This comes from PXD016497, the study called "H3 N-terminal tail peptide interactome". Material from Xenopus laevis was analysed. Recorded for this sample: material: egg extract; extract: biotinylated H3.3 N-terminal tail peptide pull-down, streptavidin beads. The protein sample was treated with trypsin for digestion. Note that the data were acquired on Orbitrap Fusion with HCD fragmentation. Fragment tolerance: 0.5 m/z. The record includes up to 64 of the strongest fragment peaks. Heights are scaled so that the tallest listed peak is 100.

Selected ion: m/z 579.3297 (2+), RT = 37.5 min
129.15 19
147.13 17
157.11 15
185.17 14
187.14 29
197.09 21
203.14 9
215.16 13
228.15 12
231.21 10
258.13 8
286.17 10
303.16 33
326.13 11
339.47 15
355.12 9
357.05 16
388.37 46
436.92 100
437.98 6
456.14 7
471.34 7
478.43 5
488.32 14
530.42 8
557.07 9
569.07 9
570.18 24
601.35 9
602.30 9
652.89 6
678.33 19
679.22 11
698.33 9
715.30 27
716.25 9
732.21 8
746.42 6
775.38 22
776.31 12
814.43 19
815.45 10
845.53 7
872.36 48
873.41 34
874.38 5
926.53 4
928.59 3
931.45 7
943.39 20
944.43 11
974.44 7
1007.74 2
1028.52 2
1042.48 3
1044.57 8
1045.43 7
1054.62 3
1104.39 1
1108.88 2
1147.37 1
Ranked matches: {"LTEVNLNNIK": "confident, 99%"}
PTMs: none; Monoisotopic mass: 1156.6452 Da; Precursor neutral mass: 1156.645 Da
Fragment matches:
ion	m/z
y1-H2O	129.15
y1	147.13
a2	187.14
b2-H2O	197.09
b2	215.16
b3-H2O	326.13
y4-NH3	471.34
y4	488.32
prec-H2O++	570.18
y5	601.35
y6-NH3	698.33
y6	715.30
y6 isotope	716.25
y7	814.43
y7 isotope	815.45
y8-NH3	926.53
y8	943.39
y8 isotope	944.43
y9	1044.57
y9 isotope	1045.43